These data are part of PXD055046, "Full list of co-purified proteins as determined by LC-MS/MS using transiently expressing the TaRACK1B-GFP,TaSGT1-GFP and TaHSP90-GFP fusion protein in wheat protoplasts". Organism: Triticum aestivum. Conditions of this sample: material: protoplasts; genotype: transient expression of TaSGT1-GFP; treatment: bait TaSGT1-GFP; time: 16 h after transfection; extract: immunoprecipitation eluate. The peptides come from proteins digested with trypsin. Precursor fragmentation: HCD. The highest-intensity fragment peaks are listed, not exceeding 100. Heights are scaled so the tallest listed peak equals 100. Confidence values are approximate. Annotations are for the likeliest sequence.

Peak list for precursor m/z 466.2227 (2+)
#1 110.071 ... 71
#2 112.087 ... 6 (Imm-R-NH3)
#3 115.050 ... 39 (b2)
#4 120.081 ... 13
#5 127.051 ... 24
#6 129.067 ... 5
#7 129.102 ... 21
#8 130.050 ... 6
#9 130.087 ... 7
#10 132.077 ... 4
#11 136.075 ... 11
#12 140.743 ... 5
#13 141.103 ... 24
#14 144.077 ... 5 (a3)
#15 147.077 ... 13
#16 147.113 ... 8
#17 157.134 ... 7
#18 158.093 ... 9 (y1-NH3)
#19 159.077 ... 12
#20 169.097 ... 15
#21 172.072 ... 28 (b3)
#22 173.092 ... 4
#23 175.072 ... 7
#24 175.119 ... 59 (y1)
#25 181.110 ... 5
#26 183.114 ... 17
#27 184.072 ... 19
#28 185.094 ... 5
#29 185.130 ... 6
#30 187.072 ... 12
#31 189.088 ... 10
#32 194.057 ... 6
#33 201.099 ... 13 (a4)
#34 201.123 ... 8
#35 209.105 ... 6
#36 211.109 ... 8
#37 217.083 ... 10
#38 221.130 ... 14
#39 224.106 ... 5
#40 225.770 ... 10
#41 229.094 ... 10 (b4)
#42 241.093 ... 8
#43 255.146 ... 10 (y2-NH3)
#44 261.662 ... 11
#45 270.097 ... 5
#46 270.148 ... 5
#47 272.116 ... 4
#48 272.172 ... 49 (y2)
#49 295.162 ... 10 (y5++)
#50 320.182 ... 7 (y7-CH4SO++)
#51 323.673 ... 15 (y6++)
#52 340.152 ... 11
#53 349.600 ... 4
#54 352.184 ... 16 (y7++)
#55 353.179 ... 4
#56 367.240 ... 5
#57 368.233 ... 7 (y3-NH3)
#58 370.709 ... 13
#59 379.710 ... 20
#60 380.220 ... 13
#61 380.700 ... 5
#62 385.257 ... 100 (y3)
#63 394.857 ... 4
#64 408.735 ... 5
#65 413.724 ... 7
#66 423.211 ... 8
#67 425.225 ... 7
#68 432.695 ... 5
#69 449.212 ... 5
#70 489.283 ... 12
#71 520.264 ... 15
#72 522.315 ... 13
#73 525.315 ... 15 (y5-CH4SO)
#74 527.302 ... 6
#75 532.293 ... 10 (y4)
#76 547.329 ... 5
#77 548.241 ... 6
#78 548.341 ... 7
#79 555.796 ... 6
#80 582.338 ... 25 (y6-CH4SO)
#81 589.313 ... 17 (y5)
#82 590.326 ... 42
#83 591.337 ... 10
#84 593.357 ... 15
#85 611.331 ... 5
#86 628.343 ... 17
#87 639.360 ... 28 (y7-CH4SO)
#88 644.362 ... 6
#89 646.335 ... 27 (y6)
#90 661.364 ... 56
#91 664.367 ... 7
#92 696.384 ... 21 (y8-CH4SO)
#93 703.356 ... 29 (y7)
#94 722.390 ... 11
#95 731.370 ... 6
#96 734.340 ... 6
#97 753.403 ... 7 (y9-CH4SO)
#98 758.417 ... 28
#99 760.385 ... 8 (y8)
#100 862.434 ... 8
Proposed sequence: GGGGGGGM(ox)LPR
Est. probability: 99%
Molecular formula: C36H62N14O13S
Theoretical neutral mass: 930.4341 Da
Precursor mass error: -3.5 ppm
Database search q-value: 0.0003
Residues the ladder does not order: none